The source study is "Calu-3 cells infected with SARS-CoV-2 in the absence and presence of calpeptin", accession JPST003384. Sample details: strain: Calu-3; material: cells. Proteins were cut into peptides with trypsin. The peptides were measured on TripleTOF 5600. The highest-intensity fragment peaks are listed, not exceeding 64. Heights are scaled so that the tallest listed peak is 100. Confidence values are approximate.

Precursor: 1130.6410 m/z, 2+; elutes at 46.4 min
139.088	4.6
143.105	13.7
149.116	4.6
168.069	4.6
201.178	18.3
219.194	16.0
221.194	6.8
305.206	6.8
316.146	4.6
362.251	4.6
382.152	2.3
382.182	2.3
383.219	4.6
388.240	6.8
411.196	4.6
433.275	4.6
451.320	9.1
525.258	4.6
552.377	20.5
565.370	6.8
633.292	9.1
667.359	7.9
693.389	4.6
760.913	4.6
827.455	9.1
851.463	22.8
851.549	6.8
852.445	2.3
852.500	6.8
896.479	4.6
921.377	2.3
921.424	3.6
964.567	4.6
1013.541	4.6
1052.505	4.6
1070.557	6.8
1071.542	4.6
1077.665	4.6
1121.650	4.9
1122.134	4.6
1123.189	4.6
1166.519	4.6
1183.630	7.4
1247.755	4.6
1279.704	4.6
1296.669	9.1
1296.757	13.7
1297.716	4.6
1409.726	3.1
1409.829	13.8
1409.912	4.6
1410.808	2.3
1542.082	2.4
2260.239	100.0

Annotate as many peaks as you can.
m/z 451.320: y1 +K[iTRAQ8plex]
m/z 552.377: y2 +T
m/z 851.463: y5 +PSD
m/z 964.567: y6 +L
m/z 1077.665: y7 +L
m/z 1247.755: y9 +GL
m/z 667.359: b3 +[iTRAQ8plex]-TFN
m/z 1013.541: b7
m/z 1070.557: b8 +G
m/z 1183.630: b9 +L
m/z 1409.829: b11 +LL
m/z 1279.704: b10-17
m/z 1121.650: parent-18^2
m/z 1122.134: parent-17^2

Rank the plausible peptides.
[iTRAQ8plex]-TFNTSTGGLLLPSDTK[iTRAQ8plex] - 0.98

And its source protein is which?
X-ray repair cross-complementing protein 6 (XRCC6, P12956), residues 302 to 317.

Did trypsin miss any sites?
Zero missed sites.

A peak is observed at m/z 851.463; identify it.
m/z 851.463 represents y5, namely the last 5 residues (PSDTK), charge 1+.

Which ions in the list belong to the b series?
b3, b7, b8, b9 and b11.